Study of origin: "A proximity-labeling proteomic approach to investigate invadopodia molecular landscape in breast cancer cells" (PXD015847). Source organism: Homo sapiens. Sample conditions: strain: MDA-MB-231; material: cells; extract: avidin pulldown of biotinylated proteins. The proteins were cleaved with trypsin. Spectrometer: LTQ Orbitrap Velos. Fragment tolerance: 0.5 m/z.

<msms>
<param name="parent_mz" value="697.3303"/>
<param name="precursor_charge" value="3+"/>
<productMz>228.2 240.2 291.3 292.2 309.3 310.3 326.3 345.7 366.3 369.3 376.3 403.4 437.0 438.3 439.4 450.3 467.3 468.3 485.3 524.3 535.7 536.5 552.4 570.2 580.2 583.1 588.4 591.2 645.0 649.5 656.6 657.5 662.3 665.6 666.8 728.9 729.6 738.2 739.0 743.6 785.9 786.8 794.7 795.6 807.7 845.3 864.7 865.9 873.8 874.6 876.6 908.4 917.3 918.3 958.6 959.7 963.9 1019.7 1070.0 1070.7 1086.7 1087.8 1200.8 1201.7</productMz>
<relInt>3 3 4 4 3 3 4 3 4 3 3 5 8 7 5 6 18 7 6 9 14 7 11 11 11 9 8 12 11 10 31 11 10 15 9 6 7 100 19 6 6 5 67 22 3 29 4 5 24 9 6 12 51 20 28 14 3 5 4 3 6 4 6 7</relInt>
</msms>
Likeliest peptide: EQSGTIYLQH(cam)ADEEREK
Confidence: 0.60
Also possible: EQSGTIYLQHAD(cam)EEREK (0.10); EQSGTIYLQHADEE(cam)REK (0.05); EQSGTIYLQHADE(cam)EREK (0.05); another sequence or form (0.20)
The fragments leave the site open.
Species: Homo sapiens | Observed mass: 2088.969 Da
Matched peaks for the first candidate: 240.2: b2-H2O+, 345.7: y5++, 485.3: b5-H2O+, 535.7: y8++, 583.1: y14+++, 656.6: y10++, 738.2: y11++, 794.7: y12++, 845.3: y13++, 873.8: y14++, 876.6: y7+, 917.3: y15++, 1070.7: y8+